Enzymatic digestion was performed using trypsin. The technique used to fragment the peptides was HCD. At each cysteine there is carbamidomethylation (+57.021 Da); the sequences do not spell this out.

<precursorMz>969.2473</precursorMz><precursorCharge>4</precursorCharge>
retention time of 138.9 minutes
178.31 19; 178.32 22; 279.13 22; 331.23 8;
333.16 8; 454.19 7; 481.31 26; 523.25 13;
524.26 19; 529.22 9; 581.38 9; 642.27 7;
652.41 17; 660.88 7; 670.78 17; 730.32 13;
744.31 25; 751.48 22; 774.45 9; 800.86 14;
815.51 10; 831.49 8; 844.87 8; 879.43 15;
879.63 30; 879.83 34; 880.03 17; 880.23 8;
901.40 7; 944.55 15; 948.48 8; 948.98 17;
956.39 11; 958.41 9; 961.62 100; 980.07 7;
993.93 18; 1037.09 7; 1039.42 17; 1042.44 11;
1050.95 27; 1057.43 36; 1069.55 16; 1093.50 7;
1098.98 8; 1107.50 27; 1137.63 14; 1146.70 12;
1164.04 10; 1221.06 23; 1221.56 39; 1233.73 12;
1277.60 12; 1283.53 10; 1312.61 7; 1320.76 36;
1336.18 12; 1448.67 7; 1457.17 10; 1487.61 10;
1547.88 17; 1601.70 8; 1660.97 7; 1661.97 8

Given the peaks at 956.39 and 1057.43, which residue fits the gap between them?
A residue mass of 101.05, that of threonine (T), matches the observed gap of 101.04.

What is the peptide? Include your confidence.
GTEHRDEMTPEGFLSNNAGGILGGISSGQPIVAHLALK
Estimated confidence: 99%

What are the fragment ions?
331.23 -> y3; 481.31 -> y9(2+); 524.26 -> internal TEHR; 529.22 -> b9(2+); 581.38 -> y5; 642.27 -> b11(2+); 652.41 -> y6; 660.88 -> y13(2+); 670.78 -> b12(2+); 744.31 -> b13(2+); 751.48 -> y7; 774.45 -> y16(2+); 800.86 -> b14(2+); 901.40 -> b16(2+); 944.55 -> y20(2+); 956.39 -> b8; 958.41 -> b17(2+); 961.62 -> y9; 980.07 -> y21(2+); 993.93 -> b18(2+); 1037.09 -> y22(2+); 1039.42 -> b9-18; 1042.44 -> b20-17(2+); 1050.95 -> b20(2+); 1057.43 -> b9; 1098.98 -> b21-17(2+); 1107.50 -> b21(2+); 1137.63 -> y24(2+); 1146.70 -> y11; 1164.04 -> b22(2+); 1221.06 -> b24(2+); 1221.56 -> b24(2+) isotope; 1233.73 -> y12; 1277.60 -> b25(2+); 1283.53 -> b11; 1312.61 -> b26-17(2+); 1320.76 -> y13; 1448.67 -> b29-17(2+); 1457.17 -> b29(2+); 1487.61 -> b13; 1547.88 -> y16; 1660.97 -> y17; 1661.97 -> y17 isotope